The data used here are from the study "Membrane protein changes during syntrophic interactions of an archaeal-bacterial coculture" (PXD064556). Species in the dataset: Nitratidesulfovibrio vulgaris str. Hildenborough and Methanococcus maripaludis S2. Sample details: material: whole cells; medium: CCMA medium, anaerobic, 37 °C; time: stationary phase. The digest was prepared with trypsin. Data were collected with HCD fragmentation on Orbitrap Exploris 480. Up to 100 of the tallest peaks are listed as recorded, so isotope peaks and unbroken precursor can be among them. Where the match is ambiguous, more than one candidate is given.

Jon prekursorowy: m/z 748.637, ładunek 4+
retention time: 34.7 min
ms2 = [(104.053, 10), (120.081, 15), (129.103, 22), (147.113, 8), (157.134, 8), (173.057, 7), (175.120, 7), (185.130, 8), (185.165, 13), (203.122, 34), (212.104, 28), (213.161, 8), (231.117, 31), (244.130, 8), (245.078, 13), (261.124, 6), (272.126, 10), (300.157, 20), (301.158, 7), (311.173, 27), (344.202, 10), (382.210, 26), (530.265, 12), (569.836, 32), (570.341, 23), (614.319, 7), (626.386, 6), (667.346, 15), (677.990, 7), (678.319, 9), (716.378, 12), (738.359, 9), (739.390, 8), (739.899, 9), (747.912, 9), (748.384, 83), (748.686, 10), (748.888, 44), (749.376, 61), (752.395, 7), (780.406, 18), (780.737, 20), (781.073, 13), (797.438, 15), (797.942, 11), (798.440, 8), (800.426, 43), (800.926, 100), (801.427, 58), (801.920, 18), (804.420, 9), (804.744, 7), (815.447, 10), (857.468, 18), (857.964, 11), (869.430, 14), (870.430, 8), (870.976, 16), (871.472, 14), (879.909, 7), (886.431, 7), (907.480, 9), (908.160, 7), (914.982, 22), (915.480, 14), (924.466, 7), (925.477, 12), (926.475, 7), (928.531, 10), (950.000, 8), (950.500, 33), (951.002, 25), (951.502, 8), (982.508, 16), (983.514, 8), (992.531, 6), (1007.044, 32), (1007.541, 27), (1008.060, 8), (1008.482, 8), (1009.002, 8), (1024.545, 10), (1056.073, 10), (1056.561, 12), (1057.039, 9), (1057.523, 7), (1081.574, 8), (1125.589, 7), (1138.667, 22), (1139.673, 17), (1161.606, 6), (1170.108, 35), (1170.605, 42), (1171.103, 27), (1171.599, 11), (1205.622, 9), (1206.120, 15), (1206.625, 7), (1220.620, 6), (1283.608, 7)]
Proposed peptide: DGVPNVAPMGANQFVGDKLVISDNFMKK
Probability: 90%
PTMs: none | Molecular formula: C132H211N35O40S2 | Intensity explained: 26% | Cleavages seen: 10 of 27 | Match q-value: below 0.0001 | From protein: Pyridoxamine 5'-phosphate oxidase N-terminal domain-containing protein (MMP0624, Q6LZK3) | Residues the ladder does not order: D1-G2, P4-V6, P8-Q13, V15-L19, S22-K27
Fragment annotation:
y21(2+)+i 1170.605
y21(2+) 1170.108
y21(2+)+2i 1171.103
y1-18 129.103
y21(3+)+i 780.737
y21(3+) 780.406
y8 982.508
y15(2+) 870.976
y14(2+) 797.438
imm. F 120.081
y22(2+)+i 1206.120
y7 869.430
y15(2+)+i 871.472
y21(3+)+2i 781.073
y21(2+)+3i 1171.599
y14(2+)+i 797.942
imm. M 104.053
b3 272.126
y25(3+) 907.480
y13-17(2+)+i 739.899
y22(2+) 1205.622
y9 1081.574
y1 147.113
y7+i 870.430
y14(2+)+2i 798.440
y8+i 983.514
y13-17(2+) 739.390
a3 244.130
y22(2+)+2i 1206.625
b2 173.057
y21-17(2+) 1161.606